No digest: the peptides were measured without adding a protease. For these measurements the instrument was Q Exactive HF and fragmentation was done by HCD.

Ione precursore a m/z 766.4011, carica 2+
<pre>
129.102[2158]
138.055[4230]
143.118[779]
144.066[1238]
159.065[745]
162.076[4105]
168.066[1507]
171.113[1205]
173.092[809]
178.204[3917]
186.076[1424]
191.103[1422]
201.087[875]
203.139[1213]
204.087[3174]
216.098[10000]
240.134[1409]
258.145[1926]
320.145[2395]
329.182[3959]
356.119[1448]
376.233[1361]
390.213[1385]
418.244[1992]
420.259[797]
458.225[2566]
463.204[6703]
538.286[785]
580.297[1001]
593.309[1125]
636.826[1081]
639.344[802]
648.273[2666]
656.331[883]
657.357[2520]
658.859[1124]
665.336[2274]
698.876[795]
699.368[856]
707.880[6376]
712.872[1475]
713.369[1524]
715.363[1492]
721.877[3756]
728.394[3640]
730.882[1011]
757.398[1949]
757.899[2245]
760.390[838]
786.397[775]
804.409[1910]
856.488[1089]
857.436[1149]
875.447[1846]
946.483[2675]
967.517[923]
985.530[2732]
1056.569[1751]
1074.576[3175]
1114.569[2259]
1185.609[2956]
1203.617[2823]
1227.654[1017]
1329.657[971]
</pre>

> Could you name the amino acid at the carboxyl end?
Alanine [A].

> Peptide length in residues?
15 residues.

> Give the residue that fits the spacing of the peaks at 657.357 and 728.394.
A difference of 71.037 is observed; it matches alanine (A), residue mass 71.037.

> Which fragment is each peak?
203.139 -> y2 +LA | 804.409 -> y8 | 875.447 -> y9 +A | 946.483 -> y10 +A | 1074.576 -> y11 +K | 1203.617 -> y12 +E | 658.859 -> y13++ +I | 216.098 -> b2 +TN | 329.182 -> b3 +I | 458.225 -> b4 +E | 657.357 -> b6 +KA | 728.394 -> b7 +A | 856.488 -> b8 +K | 985.530 -> b9 +E | 1056.569 -> b10 +A | 1185.609 -> b11 +E | 593.309 -> b11++ | 636.826 -> b12++ +S | 1329.657 -> b13 +G | 665.336 -> b13++ | 721.877 -> b14++ +L | 786.397 -> y8-H2O | 857.436 -> y9-H2O | 639.344 -> b6-H2O | 967.517 -> b9-H2O | 656.331 -> b13-H2O++ | 712.872 -> b14-H2O++ | 713.369 -> b14-NH3++ | 757.398 -> p-H2O++ | 143.118 -> GL-CO internal | 171.113 -> GL internal | 173.092 -> EA-CO internal | 201.087 -> EA internal | 240.134 -> EK-H2O internal | 258.145 -> EK internal | 757.899 -> p-H2O++ iso1

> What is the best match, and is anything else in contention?
TNIEKAAKEAESGLA - 0.99